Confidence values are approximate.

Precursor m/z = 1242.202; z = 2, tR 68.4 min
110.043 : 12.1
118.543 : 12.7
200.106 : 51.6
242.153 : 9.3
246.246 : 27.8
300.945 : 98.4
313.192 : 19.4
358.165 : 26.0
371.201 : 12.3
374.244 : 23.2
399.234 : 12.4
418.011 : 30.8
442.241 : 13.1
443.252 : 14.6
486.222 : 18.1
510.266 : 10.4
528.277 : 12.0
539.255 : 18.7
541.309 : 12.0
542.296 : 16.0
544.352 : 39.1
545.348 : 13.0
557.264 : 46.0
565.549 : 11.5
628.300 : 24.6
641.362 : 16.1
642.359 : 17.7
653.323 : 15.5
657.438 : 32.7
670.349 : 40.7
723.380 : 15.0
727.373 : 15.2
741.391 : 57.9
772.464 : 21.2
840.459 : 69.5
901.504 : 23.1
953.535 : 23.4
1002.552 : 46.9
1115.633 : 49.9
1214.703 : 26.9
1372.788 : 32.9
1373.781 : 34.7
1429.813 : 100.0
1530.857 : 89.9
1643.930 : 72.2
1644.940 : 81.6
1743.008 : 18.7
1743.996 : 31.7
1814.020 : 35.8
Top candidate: AQLEDIAVLTGGTVITEDLGLNLK
Confidence in the match: high
Modified residues: none
Chemical formula: C109H187N27O38
Theoretical neutral mass: 2482.3530 Da
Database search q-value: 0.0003
Measured neutral mass: 2482.389 Da
Fragment assignments: 1429.813 y14, 1530.857 y15, 1644.940 y16 13C, 1643.930 y16, 840.459 b8, 741.391 b7, 200.106 b2, 1115.633 y10, 1002.552 y9, 557.264 b5, 670.349 b6, 544.352 y5, 1814.020 y18, 1373.781 y13 13C, 1372.788 y13, 657.438 y6, 1743.996 y17 13C, 1214.703 y11, 358.165 internal-LED, 953.535 b9, 374.244 y3, 901.504 y8, 772.464 y7, 313.192 b3, 539.255 b5-18, 1743.008 y17, 486.222 internal-QLED, 653.323 b6-17, 723.380 b7-18, 443.252 internal-VITE, 442.241 b4, 242.153 internal-QL

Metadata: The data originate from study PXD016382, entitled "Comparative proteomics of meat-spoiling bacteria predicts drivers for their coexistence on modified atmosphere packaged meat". Digestion protease: trypsin. Peptides were fragmented with HCD and the spectra were recorded on Q Exactive HF-X.